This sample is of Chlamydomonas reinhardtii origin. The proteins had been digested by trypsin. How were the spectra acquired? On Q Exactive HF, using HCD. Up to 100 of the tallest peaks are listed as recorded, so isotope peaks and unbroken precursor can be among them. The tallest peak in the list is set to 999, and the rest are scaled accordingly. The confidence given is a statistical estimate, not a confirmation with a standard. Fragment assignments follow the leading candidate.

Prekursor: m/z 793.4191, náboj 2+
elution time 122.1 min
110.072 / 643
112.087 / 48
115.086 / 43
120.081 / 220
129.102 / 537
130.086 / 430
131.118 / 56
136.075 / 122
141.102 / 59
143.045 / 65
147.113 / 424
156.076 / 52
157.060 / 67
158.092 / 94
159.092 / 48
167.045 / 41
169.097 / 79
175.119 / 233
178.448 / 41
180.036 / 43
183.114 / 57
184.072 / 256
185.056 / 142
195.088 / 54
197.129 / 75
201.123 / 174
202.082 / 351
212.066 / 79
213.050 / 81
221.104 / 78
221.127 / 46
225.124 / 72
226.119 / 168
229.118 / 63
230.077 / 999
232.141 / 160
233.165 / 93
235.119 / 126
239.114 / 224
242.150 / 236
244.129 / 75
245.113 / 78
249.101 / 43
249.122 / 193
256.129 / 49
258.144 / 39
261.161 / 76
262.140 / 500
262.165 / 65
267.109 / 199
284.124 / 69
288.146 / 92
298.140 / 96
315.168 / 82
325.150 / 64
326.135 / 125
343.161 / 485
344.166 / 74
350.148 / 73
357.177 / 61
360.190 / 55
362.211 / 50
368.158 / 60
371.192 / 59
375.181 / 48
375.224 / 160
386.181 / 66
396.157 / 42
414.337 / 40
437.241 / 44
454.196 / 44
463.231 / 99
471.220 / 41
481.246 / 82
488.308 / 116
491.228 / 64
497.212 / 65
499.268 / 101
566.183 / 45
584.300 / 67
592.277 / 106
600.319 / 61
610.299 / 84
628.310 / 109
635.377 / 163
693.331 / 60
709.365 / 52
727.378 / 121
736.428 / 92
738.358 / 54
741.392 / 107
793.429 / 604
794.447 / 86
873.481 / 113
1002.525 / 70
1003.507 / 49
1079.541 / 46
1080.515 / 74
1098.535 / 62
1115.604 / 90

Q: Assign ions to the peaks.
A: {"110.072": "immonium H", "120.081": "immonium F", "129.102": "y1-H2O", "130.086": "y1-NH3", "147.113": "y1", "201.123": "internal DL-CO", "202.082": "a2", "212.066": "b2-H2O", "213.050": "b2-NH3", "221.104": "internal HT-H2O", "221.127": "internal TF-CO", "229.118": "internal DL", "230.077": "b2", "233.165": "internal FL-CO", "239.114": "internal HT", "242.150": "internal LQ", "244.129": "y2-H2O", "245.113": "y2-NH3", "249.122": "internal TF", "261.161": "internal FL", "262.140": "y2", "267.109": "internal EH", "315.168": "a3", "325.150": "b3-H2O", "326.135": "b3-NH3", "343.161": "b3", "344.166": "b3 13C", "350.148": "internal EHT-H2O", "357.177": "internal DLQ", "362.211": "internal TFL", "368.158": "internal EHT", "371.192": "internal QLE", "375.224": "y3", "386.181": "internal HTF", "437.241": "y7++", "454.196": "b4-NH3", "471.220": "b4", "488.308": "y4", "499.268": "internal HTFL", "584.300": "b5", "635.377": "y5", "736.428": "y6", "873.481": "y7", "1002.525": "y8", "1080.515": "b9-H2O", "1115.604": "y9"}

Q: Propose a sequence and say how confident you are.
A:
1) NDLQLEHTFLLDK (0.99)